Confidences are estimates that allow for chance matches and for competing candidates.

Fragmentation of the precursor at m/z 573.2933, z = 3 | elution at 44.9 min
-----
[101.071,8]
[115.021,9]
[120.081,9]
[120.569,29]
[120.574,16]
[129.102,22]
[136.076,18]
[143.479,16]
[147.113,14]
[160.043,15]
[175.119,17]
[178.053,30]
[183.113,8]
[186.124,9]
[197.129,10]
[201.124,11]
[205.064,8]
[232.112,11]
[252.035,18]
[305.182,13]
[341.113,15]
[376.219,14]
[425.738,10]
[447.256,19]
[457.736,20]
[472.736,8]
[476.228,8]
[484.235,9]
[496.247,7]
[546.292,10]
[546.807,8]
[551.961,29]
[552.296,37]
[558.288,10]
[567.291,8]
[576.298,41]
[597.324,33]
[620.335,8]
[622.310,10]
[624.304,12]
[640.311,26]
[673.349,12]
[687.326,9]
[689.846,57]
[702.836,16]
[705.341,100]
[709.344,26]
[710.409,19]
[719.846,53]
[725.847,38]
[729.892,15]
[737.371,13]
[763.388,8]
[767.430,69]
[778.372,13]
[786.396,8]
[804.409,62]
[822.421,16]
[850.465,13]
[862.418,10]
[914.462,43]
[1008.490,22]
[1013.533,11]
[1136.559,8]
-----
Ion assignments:
| m/z | ion |
|---|---|
| 147.113 | y1 +K |
| 305.182 | y3 +GT |
| 376.219 | y4 +A |
| 447.256 | y5 +A |
| 576.298 | y6 +E |
| 705.341 | y7 +E |
| 804.409 | y8 +V |
| 476.228 | y9^2+ +M[+15.9949] |
| 484.235 | b4 |
| 597.324 | b5 +I |
| 710.409 | b6 +L |
| 767.430 | b7 +G |
| 914.462 | b8 +M[+15.9949] |
| 457.736 | b8^2+ |
| 1013.533 | b9 +V |
| 129.102 | y1-18 |
| 558.288 | y6-18 |
| 687.326 | y7-18 |
| 850.465 | b8-64 |
| 551.961 | precursor-64^3+ |
| 567.291 | precursor-18^3+ |
| 205.064 | GM[+15.9949] internal |
| 552.296 | precursor-64^3+ M+1 |
Match: KPEEILGM[+15.9949]VEEAAGTK
Confidence in the match: 99%
Alternatives: none
Modifications: oxidation on M8 | Elemental formula: C73H124N18O27S | Mass error: -1.4 ppm | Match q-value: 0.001 | From protein: Mitotic chromosome and X-chromosome-associated protein mix-1 (mix-1, Q09591) | Protein's organism: Caenorhabditis elegans | Precursor neutral mass: 1716.858 Da | Order not fixed by the main ion series: K1-E4, G14-T15

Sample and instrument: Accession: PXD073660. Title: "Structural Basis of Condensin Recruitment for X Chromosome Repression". Origin (species): Caenorhabditis elegans. Proteins were subjected to digestion with trypsin. Acquired on Orbitrap Ascend.